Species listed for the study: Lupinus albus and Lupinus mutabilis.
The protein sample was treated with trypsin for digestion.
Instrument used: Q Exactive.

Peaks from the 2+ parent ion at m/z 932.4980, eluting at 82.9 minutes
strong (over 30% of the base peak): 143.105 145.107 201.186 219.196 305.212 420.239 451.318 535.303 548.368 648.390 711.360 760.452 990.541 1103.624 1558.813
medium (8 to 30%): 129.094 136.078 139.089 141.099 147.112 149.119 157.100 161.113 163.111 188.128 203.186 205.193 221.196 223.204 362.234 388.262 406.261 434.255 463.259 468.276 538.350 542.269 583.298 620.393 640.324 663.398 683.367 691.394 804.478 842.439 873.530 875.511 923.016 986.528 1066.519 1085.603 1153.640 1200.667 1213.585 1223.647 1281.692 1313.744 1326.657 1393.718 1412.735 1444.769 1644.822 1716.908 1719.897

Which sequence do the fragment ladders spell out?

With m/z 932.4980 and charge 2+, the precursor has a neutral mass of 1862.981 Da.

Starting from water plus a proton (19.018), the y series reads from the C-terminus:
y1 451.318: +432.300 = K(+304.21)
y2 538.350: +87.032 = S
y ion 1153.640: +615.290 = an unread stretch
y ion 1281.692: +128.052 = a gap that may be Q, or A + G (this step gives no order)
y ion 1444.769: +163.077 = Y
From the last y ion up to MH+: 419.22 = D with the terminal +304.21

b-ion series, N-terminus onward, starting at 1.007 (a proton):
b1 420.239: +419.232 = D with the terminal +304.21
b2 583.298: +163.059 = Y
b3 640.324: +57.026 = G
b4 711.360: +71.036 = A
b ion 1213.585: +502.225 = an unread stretch
b ion 1326.657: +113.072 = L/I
Remaining mass between the last b ion and MH+ - H2O: 519.32 = a gap that may be K(+304.21) + S (this step gives no order)

These steps get as far as [iTRAQ8plex]-DYGA[gap 502.225]LSK[iTRAQ8plex], leaving the gaps open. Read L as L or I.

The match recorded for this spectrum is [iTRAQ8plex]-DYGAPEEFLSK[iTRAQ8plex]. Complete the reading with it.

The gap of 502.225 is PEEF, calculated 502.206.
The whole peptide comes to 1862.988 Da, against 1862.981 measured.

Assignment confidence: very high
Labelled peaks:
ion	m/z
y1	451.32
y2	538.35
y7	1153.64
y9	1281.69
y10	1444.77
b1	420.24
b2	583.30
b3	640.32
b4	711.36
b7	1066.52
b8	1213.59
b9	1326.66
a4	683.37
Imm-Y	136.08
cleaved tag	305.21